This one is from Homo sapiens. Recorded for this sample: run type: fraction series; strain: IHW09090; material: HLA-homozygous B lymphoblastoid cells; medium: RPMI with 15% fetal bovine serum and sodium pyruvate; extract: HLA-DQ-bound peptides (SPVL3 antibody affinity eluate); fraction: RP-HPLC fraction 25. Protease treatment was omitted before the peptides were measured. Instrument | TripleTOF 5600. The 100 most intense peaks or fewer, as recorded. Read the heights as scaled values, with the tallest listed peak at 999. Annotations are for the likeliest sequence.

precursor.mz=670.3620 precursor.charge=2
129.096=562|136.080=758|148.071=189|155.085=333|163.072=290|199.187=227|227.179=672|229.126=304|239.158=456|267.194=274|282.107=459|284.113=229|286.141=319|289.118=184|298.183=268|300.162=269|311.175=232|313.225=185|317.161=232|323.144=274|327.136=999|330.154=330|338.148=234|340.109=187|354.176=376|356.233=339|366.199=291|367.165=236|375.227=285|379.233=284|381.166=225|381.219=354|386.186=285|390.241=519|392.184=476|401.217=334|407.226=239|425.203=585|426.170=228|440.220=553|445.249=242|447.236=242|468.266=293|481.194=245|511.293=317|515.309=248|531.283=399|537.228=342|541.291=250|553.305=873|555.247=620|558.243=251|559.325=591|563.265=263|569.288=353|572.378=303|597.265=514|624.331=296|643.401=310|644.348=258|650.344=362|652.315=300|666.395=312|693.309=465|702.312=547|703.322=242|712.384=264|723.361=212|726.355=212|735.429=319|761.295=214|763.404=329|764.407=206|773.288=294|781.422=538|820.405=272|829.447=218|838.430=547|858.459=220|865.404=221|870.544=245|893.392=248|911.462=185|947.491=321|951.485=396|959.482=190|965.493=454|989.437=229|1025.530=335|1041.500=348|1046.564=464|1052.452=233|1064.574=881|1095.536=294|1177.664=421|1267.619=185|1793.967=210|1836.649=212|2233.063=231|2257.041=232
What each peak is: 1064.574 b9 | 553.305 b4 | 227.179 b2 | 555.247 internal-YYLD | 559.325 y6 | 440.220 internal-IYY | 781.422 b6 | 390.241 b3 | 392.184 internal-YLD | 1046.564 b9-H2O | 965.493 b8 | 1177.664 b10 | 763.404 b6-H2O | 947.491 b8-H2O | 666.395 b5 | 1095.536 y10-H2O | 163.072 y2 | 375.227 y4 | 541.291 y6-H2O | 199.187 a2 | 764.407 b6-H2O iso1
ID: IIYYLDPSVLSG [99%]
Chemical formula: C64H98N12O19
Precursor error: +1.7 ppm
Explained intensity: 28%
Bond coverage: 8 of 11
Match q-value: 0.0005
Organism: Homo sapiens
Neutral mass: 1338.709 Da
Residues whose order the peaks leave open: P7-S8, S11-G12